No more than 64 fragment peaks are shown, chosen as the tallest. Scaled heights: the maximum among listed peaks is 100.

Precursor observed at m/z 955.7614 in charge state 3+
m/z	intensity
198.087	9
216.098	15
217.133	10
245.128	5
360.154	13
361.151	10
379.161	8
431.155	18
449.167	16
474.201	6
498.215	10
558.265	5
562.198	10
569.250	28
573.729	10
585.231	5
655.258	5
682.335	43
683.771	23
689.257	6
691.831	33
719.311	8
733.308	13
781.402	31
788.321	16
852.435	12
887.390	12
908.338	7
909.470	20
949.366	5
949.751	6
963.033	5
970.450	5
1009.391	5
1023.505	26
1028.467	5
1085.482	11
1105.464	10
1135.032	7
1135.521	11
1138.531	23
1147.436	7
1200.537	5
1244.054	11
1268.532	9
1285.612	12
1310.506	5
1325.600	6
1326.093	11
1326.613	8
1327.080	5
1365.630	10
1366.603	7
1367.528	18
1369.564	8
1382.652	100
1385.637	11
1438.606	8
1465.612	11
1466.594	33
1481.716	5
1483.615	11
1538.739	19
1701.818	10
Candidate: QSYSMVDDTHYGVPFDNGAVIAC[Carbamidomethyl]YR, probability 99%
Modifications: carbamidomethylation on C23; Chemical formula: C125H181N33O41S2; Calculated mass: 2864.2534 Da; Bonds covered: 19 of 24; Measured neutral mass: 2864.262 Da
Fragment ions: 198.087 (b(2)-H2O), 216.098 (b(2)), 217.133 (int PF-CO), 245.128 (int PF), 360.154 (int PFD), 361.151 (b(3)-H2O), 379.161 (b(3)), 449.167 (b(4)-NH3), 474.201 (int PFDN), 498.215 (y(3)), 569.250 (y(4)), 573.729 (b(10)-H2O²⁺), 655.258 (b(11)-H2O²⁺), 682.335 (y(5)), 683.771 (b(12)-H2O²⁺), 691.831 (y(12)²⁺), 733.308 (b(13)-H2O²⁺), 781.402 (y(6)), 852.435 (y(7)), 908.338 (b(8)-H2O), 909.470 (y(8)), 949.751 (precursor-H2O³⁺), 970.450 (y(17)²⁺), 1009.391 (b(9)-H2O), 1023.505 (y(9)), 1085.482 (y(19)²⁺), 1135.032 (y(20)²⁺), 1138.531 (y(10)), 1147.436 (b(10)-NH3), 1200.537 (y(21)²⁺), 1244.054 (y(22)²⁺), 1285.612 (y(11)), 1310.506 (b(11)-NH3), 1325.600 (y(23)²⁺), 1326.093 (y(23)²⁺ isotope), 1365.630 (y(12)-NH3), 1367.528 (b(12)-NH3), 1382.652 (y(12)), 1465.612 (b(13)-H2O), 1466.594 (b(13)-NH3), 1481.716 (y(13)), 1483.615 (b(13)), 1538.739 (y(14)), 1701.818 (y(15))

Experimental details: Digestion enzyme: trypsin.